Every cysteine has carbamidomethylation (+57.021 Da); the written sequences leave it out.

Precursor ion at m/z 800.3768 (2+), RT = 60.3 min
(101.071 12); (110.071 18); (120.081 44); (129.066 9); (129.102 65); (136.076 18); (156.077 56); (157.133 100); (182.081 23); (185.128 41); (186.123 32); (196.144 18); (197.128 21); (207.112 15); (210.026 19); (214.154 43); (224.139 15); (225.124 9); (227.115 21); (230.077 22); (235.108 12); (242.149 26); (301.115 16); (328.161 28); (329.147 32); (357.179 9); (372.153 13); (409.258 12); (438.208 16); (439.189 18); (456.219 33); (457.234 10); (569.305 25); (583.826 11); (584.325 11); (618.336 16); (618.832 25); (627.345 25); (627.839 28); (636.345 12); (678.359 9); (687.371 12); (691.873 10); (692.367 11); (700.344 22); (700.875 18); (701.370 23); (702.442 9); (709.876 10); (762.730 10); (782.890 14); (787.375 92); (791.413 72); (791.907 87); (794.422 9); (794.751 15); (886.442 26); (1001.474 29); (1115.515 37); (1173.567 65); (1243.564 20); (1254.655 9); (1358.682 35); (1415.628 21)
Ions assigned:
157.133,a_2+
787.375,y_7+
156.077,y_1+
214.154,a_3+
185.128,b_2+
1115.515,y_10+
456.219,y_4+
329.147,int(NDV)
1001.474,y_9+
328.161,y_3+
242.149,b_3+
886.442,y_8+
569.305,y_5+
700.344,y_6+
230.077,int(ND)
227.115,y_2+
1415.628,y_14+
1243.564,y_12+
439.189,y_4-NH3+
110.071,Imm-H
438.208,y_4-H2O+
301.115,int(AND)
224.139,b_3-H2O+
101.071,Imm-Q
357.179,b_4+
129.066,int(GA)
Best candidate: AIGDGANDVSMIQTAH
Confidence: secure
Chemical formula: C65H106N20O25S
Error: +2.0 ppm
Matched intensity: 48%
Measured neutral mass: 1598.739 Da
Residues whose order the peaks leave open: A1-I2, G5-A6

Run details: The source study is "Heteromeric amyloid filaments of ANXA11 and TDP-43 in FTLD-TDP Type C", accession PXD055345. This one is from Homo sapiens. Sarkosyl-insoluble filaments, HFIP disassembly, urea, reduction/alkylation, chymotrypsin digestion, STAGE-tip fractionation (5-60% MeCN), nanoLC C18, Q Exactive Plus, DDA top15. Sample details: material: prefrontal cortex, sarkosyl-insoluble filament extract; clinical group: FTLD-TDP type C; extract: sarkosyl-insoluble, chymotrypsin digest; fraction: 2. Cleavage enzyme: chymotrypsin. Instrument = Q Exactive Plus; fragmentation = HCD.